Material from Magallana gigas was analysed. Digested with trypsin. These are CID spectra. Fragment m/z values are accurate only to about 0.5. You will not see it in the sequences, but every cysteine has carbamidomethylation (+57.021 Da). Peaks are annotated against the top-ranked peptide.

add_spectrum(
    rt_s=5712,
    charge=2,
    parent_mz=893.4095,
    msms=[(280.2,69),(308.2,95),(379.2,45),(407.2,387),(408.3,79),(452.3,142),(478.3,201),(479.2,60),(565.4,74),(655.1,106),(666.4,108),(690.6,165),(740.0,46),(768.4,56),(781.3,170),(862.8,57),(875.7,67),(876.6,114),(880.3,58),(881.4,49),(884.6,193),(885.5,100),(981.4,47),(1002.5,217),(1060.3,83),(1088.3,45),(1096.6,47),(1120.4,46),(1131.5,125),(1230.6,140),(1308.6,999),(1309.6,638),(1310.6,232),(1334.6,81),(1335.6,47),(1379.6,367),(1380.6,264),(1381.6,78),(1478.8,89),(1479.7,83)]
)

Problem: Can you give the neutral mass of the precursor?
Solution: The m/z less the proton mass (1.00728), all multiplied by 2, is 1784.804 Da.

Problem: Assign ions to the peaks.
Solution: y3 at 452.3, y4 at 565.4, y5 at 666.4, y6 at 781.3, y8 at 981.4, y9 at 1096.6, y11 at 1308.6, y11++ at 655.1, y12 at 1379.6, y12++ at 690.6, y13 at 1478.8, y13++ at 740.0, b2 at 308.2, b3 at 407.2, b4 at 478.3, b10 at 1120.4, b12 at 1334.6, a2 at 280.2, a3 at 379.2, precursor-H2O++ at 884.6, b3 isotope at 408.3, b4 isotope at 479.2, y11 isotope at 1309.6, b12 isotope at 1335.6, y12 isotope at 1380.6

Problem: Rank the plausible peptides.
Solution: CFVAPDDTVDTIYNR, 99%

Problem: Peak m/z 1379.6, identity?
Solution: Identity of m/z 1379.6: y12 - the last 12 residues (APDDTVDTIYNR), charge 1+.

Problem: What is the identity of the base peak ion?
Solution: The annotation at m/z 1308.6 is y11, which stands for the last 11 residues (PDDTVDTIYNR), charge 1+.

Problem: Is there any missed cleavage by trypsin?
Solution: Zero missed sites.